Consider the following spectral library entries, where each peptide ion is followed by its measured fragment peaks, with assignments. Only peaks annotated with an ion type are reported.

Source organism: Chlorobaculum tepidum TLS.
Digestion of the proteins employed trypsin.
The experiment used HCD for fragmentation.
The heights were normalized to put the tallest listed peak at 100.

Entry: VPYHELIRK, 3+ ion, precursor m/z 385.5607
{398.18, 17} = internal PYH
{398.25, 84} = y6++
{416.30, 23} = y3
{528.30, 19} = y8++
{529.38, 37} = y4
{658.42, 100} = y5
{795.48, 63} = y6
{958.55, 24} = y7
Conf.: 0.99

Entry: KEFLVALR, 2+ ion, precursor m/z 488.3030
{240.13, 23} = b2-H2O
{258.15, 12} = b2
{271.18, 9} = y2-NH3
{288.20, 9} = y2
{359.24, 11} = y3
{458.31, 22} = y4
{571.39, 26} = y5
{718.46, 100} = y6
{847.50, 83} = y7
Conf.: 0.99